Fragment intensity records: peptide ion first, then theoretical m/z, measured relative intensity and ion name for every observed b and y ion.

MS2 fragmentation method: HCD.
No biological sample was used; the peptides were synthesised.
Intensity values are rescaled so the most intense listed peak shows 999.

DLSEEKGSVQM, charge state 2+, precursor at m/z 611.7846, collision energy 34
  150.058 959 [y1]
  229.118 999 [b2]
  278.117 320 [y2]
  316.150 200 [b3]
  377.185 30 [y3]
  423.696 30 [b8 2+]
  445.193 70 [b4]
  464.217 30 [y4]
  574.235 140 [b5]
  649.334 220 [y6]
  702.330 70 [b6]
  759.352 110 [b7]
  778.376 240 [y7]
  846.384 430 [b8]
  907.419 170 [y8]
  945.452 230 [b9]
  994.451 629 [y9]
  1073.511 60 [b10]

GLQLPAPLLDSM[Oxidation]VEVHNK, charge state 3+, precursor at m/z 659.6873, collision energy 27
  171.113 100 [b2]
  261.156 30 [y2]
  299.171 410 [b3]
  398.215 40 [y3]
  412.255 70 [b4]
  497.283 20 [y4]
  626.326 30 [y5]
  699.358 519 [y12 2+]
  734.877 60 [y13 2+]
  783.403 999 [y14 2+]
  839.945 240 [y15 2+]
  903.975 20 [y16 2+]
  915.975 20 [b17 2+]
  959.461 40 [y8]
  1074.488 60 [y9]
  1187.573 30 [y10]

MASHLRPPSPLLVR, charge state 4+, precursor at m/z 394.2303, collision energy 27
  175.119 180 [y1]
  194.139 30 [y3 2+]
  203.085 30 [b2]
  274.187 330 [y2]
  299.208 170 [y5 2+]
  326.504 60 [b9 3+]
  348.684 20 [b6 2+]
  387.271 909 [y3]
  397.211 60 [b7 2+]
  427.176 30 [b4]
  428.935 230 [y11 3+]
  439.777 20 [y8 2+]
  445.737 30 [b8 2+]
  457.945 120 [y12 3+]
  481.625 340 [y13 3+]
  489.253 999 [b9 2+]
  500.355 270 [y4]
  517.827 50 [y9 2+]
  537.779 40 [b10 2+]
  540.260 20 [b5]
  574.369 200 [y10 2+]
  594.321 130 [b11 2+]
  597.408 140 [y5]
  642.899 80 [y11 2+]
  686.415 20 [y12 2+]
  696.361 30 [b6]
  878.546 20 [y8]
  977.499 10 [b9]

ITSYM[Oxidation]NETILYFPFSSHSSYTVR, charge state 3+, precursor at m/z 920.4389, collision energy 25
  175.119 74 [y1]
  215.139 185 [b2]
  302.171 37 [b3]
  512.246 74 [y9 2+]
  612.270 74 [b5]
  634.307 999 [y11 2+]
  707.841 629 [y12 2+]
  712.362 111 [y6]
  789.373 407 [y13 2+]
  845.915 666 [y14 2+]
  855.355 74 [b7]
  902.457 296 [y15 2+]
  936.453 74 [y8]
  952.981 629 [y16 2+]
  956.403 74 [b8]
  1017.502 259 [y17 2+]
  1023.485 111 [y9]
  1024.477 37 [b17 2+]
  1069.487 148 [b9]
  1074.523 518 [y18 2+]
  1148.041 481 [y19 2+]
  1170.554 74 [y10]
  1182.571 111 [b10]
  1229.573 148 [y20 2+]
  1267.607 666 [y11]
  1273.089 481 [y21 2+]
  1323.613 74 [y22 2+]
  1345.634 74 [b11]
  1414.675 185 [y12]
  1577.738 111 [y13]
  1690.822 74 [y14]

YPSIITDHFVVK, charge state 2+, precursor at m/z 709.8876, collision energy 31
  147.113 450 [y1]
  246.181 370 [y2]
  261.123 440 [b2]
  345.250 150 [y3]
  348.155 430 [b3]
  423.229 30 [y7 2+]
  461.239 150 [b4]
  464.232 210 [b8 2+]
  479.771 120 [y8 2+]
  492.318 170 [y4]
  536.313 90 [y9 2+]
  537.766 260 [b9 2+]
  574.324 70 [b5]
  579.830 180 [y10 2+]
  587.301 150 [b10 2+]
  628.356 999 [y11 2+]
  629.377 480 [y5]
  636.835 40 [b11 2+]
  744.404 210 [y6]
  790.398 110 [b7]
  845.452 809 [y7]
  927.457 140 [b8]
  958.536 889 [y8]
  1071.620 300 [y9]
  1074.526 110 [b9]
  1158.652 709 [y10]
  1173.594 170 [b10]
  1255.704 90 [y11]
  1272.662 50 [b11]

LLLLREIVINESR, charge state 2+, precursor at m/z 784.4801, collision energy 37
  175.119 350 [y1]
  227.175 609 [b2]
  262.151 999 [y2]
  340.259 210 [b3]
  391.194 40 [y3]
  505.237 120 [y4]
  558.312 50 [y9 2+]
  609.445 110 [b5]
  614.854 60 [y10 2+]
  618.321 150 [y5]
  671.396 70 [y11 2+]
  717.389 240 [y6]
  727.938 30 [y12 2+]
  738.487 130 [b6]
  830.473 240 [y7]
  851.571 160 [b7]
  950.640 330 [b8]
  959.516 420 [y8]
  1063.724 190 [b9]
  1177.767 150 [b10]
  1306.809 340 [b11]
  1393.841 70 [b12]

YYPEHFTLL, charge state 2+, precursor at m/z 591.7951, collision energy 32
  132.102 380 [y1]
  245.186 240 [y2]
  327.134 250 [b2]
  428.732 100 [y7 2+]
  493.302 20 [y4]
  630.361 350 [y5]
  690.288 30 [b5]
  759.404 40 [y6]
  837.357 70 [b6]
  856.456 999 [y7]
  938.404 120 [b7]
  1019.520 80 [y8]
  1051.488 60 [b8]

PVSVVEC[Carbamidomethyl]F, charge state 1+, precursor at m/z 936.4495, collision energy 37
  166.086 60 [y1]
  197.128 579 [b2]
  284.160 999 [b3]
  326.117 210 [y2]
  383.229 290 [b4]
  482.297 40 [b5]